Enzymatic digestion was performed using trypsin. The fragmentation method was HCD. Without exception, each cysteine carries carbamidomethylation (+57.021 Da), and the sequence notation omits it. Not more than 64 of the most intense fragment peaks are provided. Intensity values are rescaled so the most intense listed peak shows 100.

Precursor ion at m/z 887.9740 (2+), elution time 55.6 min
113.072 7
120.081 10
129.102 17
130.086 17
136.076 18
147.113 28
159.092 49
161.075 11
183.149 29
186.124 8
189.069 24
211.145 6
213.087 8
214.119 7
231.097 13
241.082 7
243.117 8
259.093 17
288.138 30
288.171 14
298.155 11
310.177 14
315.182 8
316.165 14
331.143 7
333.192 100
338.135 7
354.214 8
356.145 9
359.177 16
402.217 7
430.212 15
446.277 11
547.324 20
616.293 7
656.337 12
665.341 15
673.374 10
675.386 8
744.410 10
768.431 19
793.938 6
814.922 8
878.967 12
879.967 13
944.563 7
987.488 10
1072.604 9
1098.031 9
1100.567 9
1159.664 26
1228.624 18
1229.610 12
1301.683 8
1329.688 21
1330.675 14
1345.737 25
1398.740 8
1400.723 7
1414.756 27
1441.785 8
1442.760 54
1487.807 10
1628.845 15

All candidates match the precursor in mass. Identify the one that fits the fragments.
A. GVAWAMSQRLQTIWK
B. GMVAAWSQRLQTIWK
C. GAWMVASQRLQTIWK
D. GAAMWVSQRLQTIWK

GMVAAWSQRLQTIWK, option B. Matched b and y ions stand at 16 for A, 25 for B, 16 for C and 17 for D.

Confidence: almost certain, 99%
Fragment assignments:
147.113,y1
333.192,y2
446.277,y3
547.324,y4
675.386,y5
944.563,y7
1159.664,y9
1345.737,y10
673.374,y10^2+
1487.807,y12
744.410,y12^2+
793.938,y13^2+
189.069,b2
288.138,b3
359.177,b4
430.212,b5
616.293,b6
987.488,b9
1100.567,b10
1228.624,b11
1329.688,b12
665.341,b12^2+
1442.760,b13
1628.845,b14
814.922,b14^2+
129.102,y1-18
130.086,y1-17
315.182,y2-18
316.165,y2-17
656.337,b12-18^2+
161.075,a2
402.217,a5
1301.683,a12
1414.756,a13
878.967,parent-18^2+
159.092,immonium W